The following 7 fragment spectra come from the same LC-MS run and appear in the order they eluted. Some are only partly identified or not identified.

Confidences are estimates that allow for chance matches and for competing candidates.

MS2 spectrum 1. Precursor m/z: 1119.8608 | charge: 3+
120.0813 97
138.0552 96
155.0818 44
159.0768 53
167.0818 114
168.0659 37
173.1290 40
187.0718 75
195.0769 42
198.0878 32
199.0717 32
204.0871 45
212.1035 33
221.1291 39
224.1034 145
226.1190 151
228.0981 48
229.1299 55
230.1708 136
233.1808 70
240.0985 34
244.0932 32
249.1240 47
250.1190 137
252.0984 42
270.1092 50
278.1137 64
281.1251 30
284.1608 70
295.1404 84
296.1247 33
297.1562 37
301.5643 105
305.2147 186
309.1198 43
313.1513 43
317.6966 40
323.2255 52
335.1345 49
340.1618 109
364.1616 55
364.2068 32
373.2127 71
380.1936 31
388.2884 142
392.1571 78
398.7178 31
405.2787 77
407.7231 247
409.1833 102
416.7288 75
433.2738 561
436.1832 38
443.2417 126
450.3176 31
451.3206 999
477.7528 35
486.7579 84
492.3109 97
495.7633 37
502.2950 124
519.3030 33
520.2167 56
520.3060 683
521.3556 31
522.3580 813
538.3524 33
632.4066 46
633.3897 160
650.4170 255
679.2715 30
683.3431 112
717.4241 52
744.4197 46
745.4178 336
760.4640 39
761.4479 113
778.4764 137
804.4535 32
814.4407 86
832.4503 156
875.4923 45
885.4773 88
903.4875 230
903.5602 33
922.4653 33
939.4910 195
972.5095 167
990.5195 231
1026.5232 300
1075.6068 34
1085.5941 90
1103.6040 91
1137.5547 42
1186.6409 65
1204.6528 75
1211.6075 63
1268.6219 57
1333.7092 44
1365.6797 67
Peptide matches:
* [+304.2071]-QSPQSASLTFGEGTES[+79.9663]PGGQSC[+58.0055]QQAK[+304.2071] isolated at M+1: 70%
* [+304.2071]-QSPQSASLTFGEGT[+79.9663]ESPGGQSC[+58.0055]QQAK[+304.2071] isolated at M+1: 15%
Source protein: FERM, ARHGEF and pleckstrin domain-containing protein 1 (Farp1, F8VPU2)
Labelled peaks (best match): 451.3206 y1; 522.3580 y2; 520.3060 b2; 433.2738 b1; 745.4178 b4; 1026.5232 y6; 650.4170 y3; 990.5195 b7; 903.4875 b6; 939.4910 y5; 305.2147 cleaved tag; 972.5095 b7-H2O; 633.3897 y3-NH3; 832.4503 b5; 226.1190 internal PQ; 778.4764 y4; 502.2950 b2-H2O; 761.4479 y4-NH3; 683.3431 y10^2; 340.1618 internal PGGQ; 120.0813 immonium F; 492.3109 a2; 1103.6040 b8; 1085.5941 b8-H2O; 885.4773 b6-H2O; 814.4407 b5-H2O; 295.1404 internal SPQ-H2O; 405.2787 a1; 1204.6528 b9; 187.0718 internal GE; 1365.6797 y10; 1186.6409 b9-H2O; 1211.6075 y8; 1268.6219 y9; 159.0768 internal SA; 717.4241 a4; 249.1240 internal TF; 632.4066 y3-H2O; 875.4923 a6; 155.0818 internal PG; 1333.7092 b10-H2O; 313.1513 internal SPQ; 1137.5547 y7-NH3; 221.1291 internal TF-CO; 760.4640 y4-H2O; 1075.6068 a8; 922.4653 y5-NH3; 212.1035 internal PGG; 804.4535 a5; 244.0932 internal GEG

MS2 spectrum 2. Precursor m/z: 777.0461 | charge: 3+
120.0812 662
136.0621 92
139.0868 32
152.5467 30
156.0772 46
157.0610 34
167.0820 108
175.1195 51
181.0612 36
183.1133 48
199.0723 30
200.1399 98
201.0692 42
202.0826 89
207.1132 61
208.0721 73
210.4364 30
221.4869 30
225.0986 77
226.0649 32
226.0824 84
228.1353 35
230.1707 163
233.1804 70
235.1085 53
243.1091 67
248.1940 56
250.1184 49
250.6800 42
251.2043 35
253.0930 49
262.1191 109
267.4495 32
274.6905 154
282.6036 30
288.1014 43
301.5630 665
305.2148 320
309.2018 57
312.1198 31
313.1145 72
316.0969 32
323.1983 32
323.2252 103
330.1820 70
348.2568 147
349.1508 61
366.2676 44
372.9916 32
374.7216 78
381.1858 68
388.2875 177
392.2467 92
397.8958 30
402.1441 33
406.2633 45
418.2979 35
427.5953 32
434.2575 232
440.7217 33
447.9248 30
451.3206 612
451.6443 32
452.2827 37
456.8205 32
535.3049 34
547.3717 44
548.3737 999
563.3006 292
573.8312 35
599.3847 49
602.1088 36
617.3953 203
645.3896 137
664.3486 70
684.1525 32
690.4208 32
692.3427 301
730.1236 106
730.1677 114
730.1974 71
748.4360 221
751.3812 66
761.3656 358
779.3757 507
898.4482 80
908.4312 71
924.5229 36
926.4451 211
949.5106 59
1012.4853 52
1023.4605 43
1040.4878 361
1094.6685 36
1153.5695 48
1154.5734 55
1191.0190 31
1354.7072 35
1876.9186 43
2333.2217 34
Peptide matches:
* (+304.21)-EEESFNIQNSMS(+79.97)PK(+304.21) isolated at M+1: 98%
Modifications: a TMTpro tag on the N-terminus, phosphorylation on S12 and a TMTpro tag on K14; Formula: C84[13C]14H157N20[15N]4O36PS; Calculated monoisotopic mass: 2327.1002 Da; Share of listed intensity explained: 61%; Source protein: Chondroitin sulfate proteoglycan 5 (Cspg5, Q71M36)
Labelled peaks: 548.3737 y2; 120.0812 immonium F; 451.3206 y1; 779.3757 b4; 1040.4878 b6; 761.3656 b4-H2O; 305.2148 cleaved tag; 692.3427 b3; 563.3006 b2; 434.2575 b1; 748.4360 y4-H3PO4; 926.4451 b5; 617.3953 y3-H3PO4; 274.6905 y2^2; 262.1191 internal FN; 200.1399 internal NI-CO; 202.0826 internal NS; 898.4482 a5; 374.7216 y4-H3PO4^2; 908.4312 b5-H2O; 664.3486 a3; 243.1091 internal QN; 751.3812 a4; 349.1508 internal SFN; 207.1132 internal SF-CO; 949.5106 y6-H3PO4; 309.2018 y3-H3PO4^2; 1154.5734 b7 iso1; 235.1085 internal SF; 1153.5695 b7; 406.2633 a1; 1023.4605 b6-NH3; 228.1353 internal NI; 535.3049 a2

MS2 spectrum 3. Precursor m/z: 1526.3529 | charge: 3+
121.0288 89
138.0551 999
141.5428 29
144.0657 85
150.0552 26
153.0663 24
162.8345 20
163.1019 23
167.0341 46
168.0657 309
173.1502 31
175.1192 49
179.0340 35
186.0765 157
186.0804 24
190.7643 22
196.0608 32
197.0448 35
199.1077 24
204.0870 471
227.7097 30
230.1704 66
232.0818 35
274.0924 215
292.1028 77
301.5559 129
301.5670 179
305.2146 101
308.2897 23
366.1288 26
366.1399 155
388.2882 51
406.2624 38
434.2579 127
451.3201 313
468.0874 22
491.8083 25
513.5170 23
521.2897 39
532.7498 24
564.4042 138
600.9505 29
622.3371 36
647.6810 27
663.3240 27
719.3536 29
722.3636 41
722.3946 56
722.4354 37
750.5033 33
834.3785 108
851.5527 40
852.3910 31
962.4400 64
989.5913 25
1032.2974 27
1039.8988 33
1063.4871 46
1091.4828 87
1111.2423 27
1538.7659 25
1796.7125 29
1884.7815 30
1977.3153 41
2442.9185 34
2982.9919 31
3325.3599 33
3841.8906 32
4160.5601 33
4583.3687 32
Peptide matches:
* (+304.21)-ESES(+79.97)DQEPEEEIGM(+15.99)TSEK(+304.21)NDETES(+79.97)TETSVLK(+304.21) isolated at M+1: 15%
* (+304.21)-ESES(+79.97)DQEPEEEIGM(+15.99)TSEK(+304.21)NDETEST(+79.97)ETSVLK(+304.21) isolated at M+1: 10%
* (+304.21)-ESES(+79.97)DQEPEEEIGM(+15.99)TSEK(+304.21)NDET(+79.97)ESTETSVLK(+304.21) isolated at M+1: 5%
* (+304.21)-ESESDQEPEEEIGM(+15.99)TSEK(+304.21)NDET(+79.97)ES(+79.97)TETSVLK(+304.21) isolated at M+1: 5%
* something unlisted: 65%
Labelled peaks (best match): 451.3201 y1; 564.4042 y2; 434.2579 b1; 834.3785 b5-H3PO4; 305.2146 cleaved tag; 1091.4828 b7-H3PO4; 962.4400 b6-H3PO4; 851.5527 y5; 521.2897 b2; 406.2624 a1; 622.3371 a3; 750.5033 y4; 719.3536 b4-H3PO4

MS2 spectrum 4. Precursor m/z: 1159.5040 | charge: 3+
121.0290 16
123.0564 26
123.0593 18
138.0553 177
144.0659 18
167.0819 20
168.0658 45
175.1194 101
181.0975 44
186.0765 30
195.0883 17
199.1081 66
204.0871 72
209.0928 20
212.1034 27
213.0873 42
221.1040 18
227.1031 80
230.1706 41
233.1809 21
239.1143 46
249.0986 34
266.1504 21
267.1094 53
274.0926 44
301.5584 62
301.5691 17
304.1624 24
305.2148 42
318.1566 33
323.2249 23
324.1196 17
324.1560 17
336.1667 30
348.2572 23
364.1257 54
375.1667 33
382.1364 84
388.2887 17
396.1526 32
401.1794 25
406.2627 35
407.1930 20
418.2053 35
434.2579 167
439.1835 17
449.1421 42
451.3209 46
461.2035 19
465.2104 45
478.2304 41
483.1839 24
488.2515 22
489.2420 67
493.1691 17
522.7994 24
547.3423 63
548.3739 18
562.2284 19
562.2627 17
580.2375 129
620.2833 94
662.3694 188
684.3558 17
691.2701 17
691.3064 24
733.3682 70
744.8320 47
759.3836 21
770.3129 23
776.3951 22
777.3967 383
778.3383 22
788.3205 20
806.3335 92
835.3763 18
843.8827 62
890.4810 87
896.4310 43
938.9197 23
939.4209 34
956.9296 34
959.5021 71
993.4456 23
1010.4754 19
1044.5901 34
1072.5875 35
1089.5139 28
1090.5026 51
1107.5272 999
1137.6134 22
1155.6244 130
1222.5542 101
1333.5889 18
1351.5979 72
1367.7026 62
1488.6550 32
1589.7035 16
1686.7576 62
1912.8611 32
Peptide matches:
* (+304.21)-ELDDIS(+79.97)LT(+79.97)PDPEPTHEDPNYLMANER isolated at M+1: 99%
Modifications: a TMTpro tag on the N-terminus, phosphorylation on S6 and phosphorylation on T8; Formula: C136[13C]7H222N34[15N]2O58P2S; Calculated monoisotopic mass: 3474.4900 Da; Share of listed intensity explained: 71%; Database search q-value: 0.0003
Labelled peaks: 1107.5272 y9; 777.3967 b4; 662.3694 b3; 434.2579 b1; 580.2375 internal PTHED; 1222.5542 y10; 175.1194 y1; 620.2833 y5; 890.4810 b5; 382.1364 internal HED; 227.1031 internal PE; 959.5021 b6-H3PO4; 733.3682 y6; 489.2420 y4; 199.1081 internal PT; 547.3423 b2; 1686.7576 y14; 843.8827 y14^2; 364.1257 internal HED-H2O; 267.1094 internal HE; 1090.5026 y9-NH3; 744.8320 y12^2; 239.1143 internal TH; 465.2104 internal EPTH; 181.0975 internal PT-H2O; 896.4310 y7; 305.2148 cleaved tag; 213.0873 internal PD; 418.2053 y3; 1072.5875 b7-H3PO4; 406.2627 a1; 249.0986 internal HE-H2O; 956.9296 y16^2; 375.1667 internal PNY; 318.1566 internal PTH-H2O; 1912.8611 y16; 1488.6550 y12; 336.1667 internal PTH; 1089.5139 y9-H2O; 212.1034 internal PN; 401.1794 y3-NH3; 483.1839 internal THED; 304.1624 y2; 691.3064 internal PEPTHE; 993.4456 y8-NH3; 488.2515 internal PNYL; 759.3836 b4-H2O; 209.0928 internal PE-H2O; 1010.4754 y8; 221.1040 internal TH-H2O; 835.3763 y14-NH3^2; 324.1560 internal PEP; 562.2627 internal PEPTH; 439.1835 internal PDPE; 1589.7035 y13

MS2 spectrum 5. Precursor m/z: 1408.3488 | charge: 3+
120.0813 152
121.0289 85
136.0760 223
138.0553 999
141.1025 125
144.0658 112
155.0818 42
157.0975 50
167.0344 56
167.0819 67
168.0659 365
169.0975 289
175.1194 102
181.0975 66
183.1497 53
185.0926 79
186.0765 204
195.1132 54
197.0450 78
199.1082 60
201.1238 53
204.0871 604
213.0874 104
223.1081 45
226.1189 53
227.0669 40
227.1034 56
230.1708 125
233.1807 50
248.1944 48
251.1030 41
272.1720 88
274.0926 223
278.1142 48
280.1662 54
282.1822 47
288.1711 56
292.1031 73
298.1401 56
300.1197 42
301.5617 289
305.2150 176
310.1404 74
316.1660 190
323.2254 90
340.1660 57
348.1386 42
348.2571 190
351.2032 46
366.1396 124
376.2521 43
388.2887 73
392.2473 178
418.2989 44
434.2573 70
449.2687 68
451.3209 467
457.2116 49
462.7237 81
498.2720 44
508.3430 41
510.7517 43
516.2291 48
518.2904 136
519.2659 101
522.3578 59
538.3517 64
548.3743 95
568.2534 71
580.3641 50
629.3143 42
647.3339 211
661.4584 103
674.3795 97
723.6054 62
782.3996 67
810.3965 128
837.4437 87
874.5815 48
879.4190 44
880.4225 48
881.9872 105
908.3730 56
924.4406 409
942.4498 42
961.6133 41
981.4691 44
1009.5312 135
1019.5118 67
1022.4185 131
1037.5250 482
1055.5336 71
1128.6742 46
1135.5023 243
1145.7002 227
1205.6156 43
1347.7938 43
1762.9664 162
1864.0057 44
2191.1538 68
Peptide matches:
* (+304.21)-SGS(+79.97)EYNLPAFMSLYSPTETPSGSSTTPSSGRPLK(+304.21) isolated at M+1: 90%
Modifications: a TMTpro tag on the N-terminus, phosphorylation on S3 and a TMTpro tag on K34; Formula: C169[13C]14H288N41[15N]4O64PS; Calculated monoisotopic mass: 4221.0474 Da; Share of listed intensity explained: 36%; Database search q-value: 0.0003; Source protein: Protein bassoon (Bsn, O88737)
Labelled peaks: 1037.5250 b7-H3PO4; 451.3209 y1; 924.4406 b6-H3PO4; 1135.5023 b7; 1145.7002 y8; 136.0760 immonium Y; 647.3339 b4-H3PO4; 316.1660 internal PAF; 392.2473 b1; 305.2150 cleaved tag; 1762.9664 y15; 120.0813 immonium F; 518.2904 b3-H3PO4; 1022.4185 b6; 810.3965 b5-H3PO4; 881.9872 y15^2; 661.4584 y3; 2191.1538 y19; 449.2687 b2; 908.3730 b5; 874.5815 y5; 282.1822 internal LPA; 1128.6742 y8-NH3; 1864.0057 y16; 1347.7938 y10; 1205.6156 b9-H3PO4; 961.6133 y6

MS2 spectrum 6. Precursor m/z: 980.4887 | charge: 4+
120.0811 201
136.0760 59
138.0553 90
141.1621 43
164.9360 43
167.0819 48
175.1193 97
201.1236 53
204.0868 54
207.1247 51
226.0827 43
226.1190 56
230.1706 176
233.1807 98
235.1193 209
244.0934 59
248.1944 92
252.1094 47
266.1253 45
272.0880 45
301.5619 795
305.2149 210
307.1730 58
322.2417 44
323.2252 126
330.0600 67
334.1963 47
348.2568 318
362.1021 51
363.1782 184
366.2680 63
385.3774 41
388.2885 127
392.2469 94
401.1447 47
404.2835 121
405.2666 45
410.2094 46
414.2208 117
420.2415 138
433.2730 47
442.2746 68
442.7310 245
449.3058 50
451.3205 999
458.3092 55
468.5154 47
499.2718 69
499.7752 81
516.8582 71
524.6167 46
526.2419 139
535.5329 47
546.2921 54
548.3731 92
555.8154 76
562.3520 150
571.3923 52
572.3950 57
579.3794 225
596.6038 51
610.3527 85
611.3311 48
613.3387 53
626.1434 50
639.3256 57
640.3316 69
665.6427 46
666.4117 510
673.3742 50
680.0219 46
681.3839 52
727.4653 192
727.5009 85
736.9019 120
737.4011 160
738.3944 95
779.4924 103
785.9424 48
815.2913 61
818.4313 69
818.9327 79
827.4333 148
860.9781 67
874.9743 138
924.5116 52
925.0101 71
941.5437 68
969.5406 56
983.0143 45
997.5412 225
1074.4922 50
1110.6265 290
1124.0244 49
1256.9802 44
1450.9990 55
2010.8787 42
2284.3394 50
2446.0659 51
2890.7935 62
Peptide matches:
* (+304.21)-HNGVDGLIPHQYIVVQDMDDAFS(+79.97)DSLSQK(+304.21) isolated at M+2: 55%
* (+304.21)-HNGVDGLIPHQYIVVQDMDDAFSDS(+79.97)LSQK(+304.21) isolated at M+2: 40%
Source protein: SLIT-ROBO Rho GTPase-activating protein 3 (Srgap3, Q812A2)
Labelled peaks (best match): 451.3205 y1; 666.4117 y3; 1110.6265 b8; 442.7310 b6^2; 997.5412 b7; 579.3794 y2; 305.2149 cleaved tag; 120.0811 immonium F; 363.1782 internal PHQ; 737.4011 b11^2 iso1; 562.3520 y2-NH3; 827.4333 b5; 526.2419 internal PHQY; 874.9743 b13^2; 736.9019 b11^2; 414.2208 b5^2; 779.4924 y4; 738.3944 internal PHQYIV; 499.7752 b7^2 iso1; 818.9327 b12^2 iso1; 555.8154 b8^2; 925.0101 b14^2 iso1; 640.3316 internal PHQYI iso1; 499.2718 b7^2; 818.4313 b12^2; 442.2746 b1; 136.0760 immonium Y; 307.1730 b3^2; 639.3256 internal PHQYI; 969.5406 a7; 613.3387 b3; 924.5116 b14^2; 362.1021 internal DMD

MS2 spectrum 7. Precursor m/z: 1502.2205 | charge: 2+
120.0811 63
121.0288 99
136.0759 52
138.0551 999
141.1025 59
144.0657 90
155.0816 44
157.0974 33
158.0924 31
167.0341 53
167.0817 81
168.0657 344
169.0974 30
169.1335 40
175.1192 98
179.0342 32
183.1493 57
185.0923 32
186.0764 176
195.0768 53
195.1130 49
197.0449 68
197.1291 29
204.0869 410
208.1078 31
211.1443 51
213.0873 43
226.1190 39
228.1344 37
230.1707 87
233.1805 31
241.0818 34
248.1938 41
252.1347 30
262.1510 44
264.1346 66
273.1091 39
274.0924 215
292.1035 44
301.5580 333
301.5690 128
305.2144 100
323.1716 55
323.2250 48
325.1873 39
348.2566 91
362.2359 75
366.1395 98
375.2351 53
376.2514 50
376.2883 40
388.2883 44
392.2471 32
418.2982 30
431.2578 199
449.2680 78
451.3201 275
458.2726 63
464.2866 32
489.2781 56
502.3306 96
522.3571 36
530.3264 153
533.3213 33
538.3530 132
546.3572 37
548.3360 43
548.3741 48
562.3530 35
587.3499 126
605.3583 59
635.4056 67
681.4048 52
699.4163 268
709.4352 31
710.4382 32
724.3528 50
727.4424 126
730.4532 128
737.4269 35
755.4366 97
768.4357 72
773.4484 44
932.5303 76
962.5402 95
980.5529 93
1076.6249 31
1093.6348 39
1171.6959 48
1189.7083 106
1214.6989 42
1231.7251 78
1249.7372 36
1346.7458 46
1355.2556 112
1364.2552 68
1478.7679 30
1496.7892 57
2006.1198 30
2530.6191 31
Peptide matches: not identified

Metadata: Source organism: Mus musculus. Brain proteome and phosphoproteome of APP knock-in (NL-G-F) mice were profiled with TMT labelling and compared with wild type controls to understand molecular changes in amyloid pathology. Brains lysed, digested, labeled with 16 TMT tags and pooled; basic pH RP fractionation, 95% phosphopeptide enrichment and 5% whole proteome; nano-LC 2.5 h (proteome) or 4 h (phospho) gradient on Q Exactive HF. Experimental condition: material: brain. Proteolytic enzyme: trypsin. Run on Q Exactive HF, fragmented with HCD.